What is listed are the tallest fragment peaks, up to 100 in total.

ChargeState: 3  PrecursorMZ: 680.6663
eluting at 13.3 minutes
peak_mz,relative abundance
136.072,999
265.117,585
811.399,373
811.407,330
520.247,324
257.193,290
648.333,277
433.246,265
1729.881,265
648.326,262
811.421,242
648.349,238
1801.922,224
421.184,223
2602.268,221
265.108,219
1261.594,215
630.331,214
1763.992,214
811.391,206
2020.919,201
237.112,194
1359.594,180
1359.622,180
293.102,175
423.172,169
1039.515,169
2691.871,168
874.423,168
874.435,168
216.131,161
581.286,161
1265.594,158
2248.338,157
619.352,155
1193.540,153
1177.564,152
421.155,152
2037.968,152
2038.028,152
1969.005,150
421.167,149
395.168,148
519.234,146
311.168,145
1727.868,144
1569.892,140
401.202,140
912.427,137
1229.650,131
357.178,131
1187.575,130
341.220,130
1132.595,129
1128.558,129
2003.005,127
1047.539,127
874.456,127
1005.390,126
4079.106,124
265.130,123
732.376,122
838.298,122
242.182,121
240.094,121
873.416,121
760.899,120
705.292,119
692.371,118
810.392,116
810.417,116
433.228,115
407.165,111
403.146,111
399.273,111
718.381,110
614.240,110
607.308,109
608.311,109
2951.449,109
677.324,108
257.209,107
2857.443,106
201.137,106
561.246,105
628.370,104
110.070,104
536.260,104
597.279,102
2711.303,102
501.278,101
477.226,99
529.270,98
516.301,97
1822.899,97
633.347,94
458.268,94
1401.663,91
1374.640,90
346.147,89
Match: YEQVIKYCTTYQSKGQT
Certainty: 99%
Molecular formula: C90H138N22O30S
Calculated mass: 2038.9670 Da
From protein: Calcium-transporting ATPase type 2C member 1 (ATP2C1, P98194)
Residues whose order the peaks leave open: Y1-E2, K6-T9, Q12-S13, K14-T17
Assigned peaks: [(136.07, "a1"), (265.12, "a2"), (520.25, "b4"), (648.33, "y6"), (433.25, "y4"), (1729.88, "y15-H2O"), (1261.59, "y11-H2O"), (630.33, "y6-H2O"), (811.39, "y7"), (293.10, "b2"), (874.44, "y15²⁺"), (421.17, "b3"), (912.43, "y8"), (357.18, "int. EQV"), (341.22, "int. QVI"), (1128.56, "b9"), (760.90, "y13²⁺"), (810.42, "y14²⁺"), (403.15, "b3-H2O"), (633.35, "b5"), (1374.64, "b11-H2O")]

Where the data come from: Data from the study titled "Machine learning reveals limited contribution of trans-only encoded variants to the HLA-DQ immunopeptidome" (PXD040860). organism=Homo sapiens. Sample details: run type: fraction series; strain: IHW09013; material: HLA-homozygous B lymphoblastoid cells; medium: RPMI with 15% fetal bovine serum and sodium pyruvate; extract: HLA-DQ-bound peptides (SPVL3 antibody affinity eluate); fraction: RP-HPLC fraction 19. Digestion protocol: none (no protease). The instrument in this experiment was TripleTOF 5600.